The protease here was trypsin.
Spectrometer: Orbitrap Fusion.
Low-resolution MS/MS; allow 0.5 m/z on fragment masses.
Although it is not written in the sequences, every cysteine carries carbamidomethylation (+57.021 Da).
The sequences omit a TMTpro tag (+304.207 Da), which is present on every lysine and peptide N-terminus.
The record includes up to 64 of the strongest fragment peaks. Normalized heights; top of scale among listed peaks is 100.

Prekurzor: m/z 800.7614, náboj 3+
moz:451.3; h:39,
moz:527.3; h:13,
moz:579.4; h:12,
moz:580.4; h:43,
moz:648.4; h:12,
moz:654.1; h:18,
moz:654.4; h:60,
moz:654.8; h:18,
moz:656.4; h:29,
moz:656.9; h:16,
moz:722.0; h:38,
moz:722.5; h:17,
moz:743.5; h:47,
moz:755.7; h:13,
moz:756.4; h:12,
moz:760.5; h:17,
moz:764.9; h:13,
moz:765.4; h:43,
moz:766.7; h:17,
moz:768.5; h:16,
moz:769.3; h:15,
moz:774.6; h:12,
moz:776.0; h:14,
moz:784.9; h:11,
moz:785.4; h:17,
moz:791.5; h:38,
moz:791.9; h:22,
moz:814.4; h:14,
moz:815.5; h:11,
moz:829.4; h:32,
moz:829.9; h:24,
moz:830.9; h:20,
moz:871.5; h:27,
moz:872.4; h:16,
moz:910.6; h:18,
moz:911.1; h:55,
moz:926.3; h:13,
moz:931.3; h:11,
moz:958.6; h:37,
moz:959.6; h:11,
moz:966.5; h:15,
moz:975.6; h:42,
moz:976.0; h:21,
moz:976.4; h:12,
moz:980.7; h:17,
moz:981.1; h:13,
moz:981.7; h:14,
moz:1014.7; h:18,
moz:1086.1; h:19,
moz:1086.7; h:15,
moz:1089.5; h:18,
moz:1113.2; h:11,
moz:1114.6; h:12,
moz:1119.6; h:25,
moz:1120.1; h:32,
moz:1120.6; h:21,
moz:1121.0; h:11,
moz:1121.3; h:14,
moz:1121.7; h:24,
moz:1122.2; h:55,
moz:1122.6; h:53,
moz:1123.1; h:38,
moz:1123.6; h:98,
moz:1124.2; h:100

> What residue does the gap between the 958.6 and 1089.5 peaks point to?
Gap 130.9: methionine (M), residue mass 131.0.

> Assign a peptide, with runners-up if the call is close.
1. KGVCEEMSGAYEK 99%

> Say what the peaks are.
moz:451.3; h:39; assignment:y1,
moz:527.3; h:13; assignment:b4++,
moz:579.4; h:12; assignment:none,
moz:580.4; h:43; assignment:y2,
moz:648.4; h:12; assignment:none,
moz:654.1; h:18; assignment:none,
moz:654.4; h:60; assignment:none,
moz:654.8; h:18; assignment:none,
moz:656.4; h:29; assignment:b6++,
moz:656.9; h:16; assignment:none,
moz:722.0; h:38; assignment:b7++,
moz:722.5; h:17; assignment:none,
moz:743.5; h:47; assignment:y3,
moz:755.7; h:13; assignment:none,
moz:756.4; h:12; assignment:none,
moz:760.5; h:17; assignment:none,
moz:764.9; h:13; assignment:none,
moz:765.4; h:43; assignment:b8++,
moz:766.7; h:17; assignment:none,
moz:768.5; h:16; assignment:none,
moz:769.3; h:15; assignment:none,
moz:774.6; h:12; assignment:none,
moz:776.0; h:14; assignment:none,
moz:784.9; h:11; assignment:none,
moz:785.4; h:17; assignment:none,
moz:791.5; h:38; assignment:none,
moz:791.9; h:22; assignment:none,
moz:814.4; h:14; assignment:y4,
moz:815.5; h:11; assignment:none,
moz:829.4; h:32; assignment:b10++,
moz:829.9; h:24; assignment:none,
moz:830.9; h:20; assignment:none,
moz:871.5; h:27; assignment:y5,
moz:872.4; h:16; assignment:y5 M+1,
moz:910.6; h:18; assignment:none,
moz:911.1; h:55; assignment:b11++,
moz:926.3; h:13; assignment:none,
moz:931.3; h:11; assignment:none,
moz:958.6; h:37; assignment:y6,
moz:959.6; h:11; assignment:y6 M+1,
moz:966.5; h:15; assignment:none,
moz:975.6; h:42; assignment:b12++,
moz:976.0; h:21; assignment:none,
moz:976.4; h:12; assignment:none,
moz:980.7; h:17; assignment:none,
moz:981.1; h:13; assignment:none,
moz:981.7; h:14; assignment:none,
moz:1014.7; h:18; assignment:none,
moz:1086.1; h:19; assignment:none,
moz:1086.7; h:15; assignment:none,
moz:1089.5; h:18; assignment:y7,
moz:1113.2; h:11; assignment:none,
moz:1114.6; h:12; assignment:none,
moz:1119.6; h:25; assignment:none,
moz:1120.1; h:32; assignment:none,
moz:1120.6; h:21; assignment:none,
moz:1121.0; h:11; assignment:none,
moz:1121.3; h:14; assignment:none,
moz:1121.7; h:24; assignment:none,
moz:1122.2; h:55; assignment:none,
moz:1122.6; h:53; assignment:none,
moz:1123.1; h:38; assignment:none,
moz:1123.6; h:98; assignment:none,
moz:1124.2; h:100; assignment:none

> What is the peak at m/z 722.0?
m/z 722.0 is labelled b7++, which refers to the first 7 residues (KGVCEEM), charge 2+.

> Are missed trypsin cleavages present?
1, located after K1.

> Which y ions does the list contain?
y1, y2, y3, y4, y5, y6 and y7.

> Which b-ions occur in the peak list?
b4, b6, b7, b8, b10, b11 and b12.